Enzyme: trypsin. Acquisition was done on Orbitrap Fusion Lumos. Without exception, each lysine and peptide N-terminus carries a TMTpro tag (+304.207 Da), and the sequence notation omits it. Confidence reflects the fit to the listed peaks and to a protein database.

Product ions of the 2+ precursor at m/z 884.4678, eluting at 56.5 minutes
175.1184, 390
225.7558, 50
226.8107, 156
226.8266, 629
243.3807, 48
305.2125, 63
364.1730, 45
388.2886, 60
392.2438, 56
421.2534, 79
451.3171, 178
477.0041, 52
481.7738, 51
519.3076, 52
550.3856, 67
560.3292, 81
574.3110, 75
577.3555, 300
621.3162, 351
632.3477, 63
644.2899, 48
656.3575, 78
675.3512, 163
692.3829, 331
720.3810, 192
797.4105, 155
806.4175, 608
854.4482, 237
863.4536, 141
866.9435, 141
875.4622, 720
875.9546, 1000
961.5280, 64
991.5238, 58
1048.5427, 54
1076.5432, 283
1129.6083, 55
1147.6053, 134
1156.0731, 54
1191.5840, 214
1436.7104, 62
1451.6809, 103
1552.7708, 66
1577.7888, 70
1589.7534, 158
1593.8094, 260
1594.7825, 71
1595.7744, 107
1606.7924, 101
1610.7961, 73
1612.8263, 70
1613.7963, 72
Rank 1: SNDVIQDDVFRR (prob. 0.99)
Modified residues: only the fixed ones
Chemical formula: C69[13C]7H123N21[15N]2O25
Intensity explained: 56%
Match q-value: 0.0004
Observed mass: 1766.921 Da
Residues whose order the peaks leave open: N2-D3, I5-Q6, V9-R11
Assignments:
y1: 175.1184
y4: 577.3555
y5: 692.3829
y8: 1048.5427
y9: 1147.6053
y9^2: 574.3110
b1: 392.2438
b3: 621.3162
b4: 720.3810
b6: 961.5280
b7: 1076.5432
b8: 1191.5840
b11: 1593.8094
b11^2: 797.4105
y4-NH3: 560.3292
y5-NH3: 675.3512
y9-H2O: 1129.6083
prec-H2O^2: 875.4622
prec-NH3^2: 875.9546
tag ion: 305.2125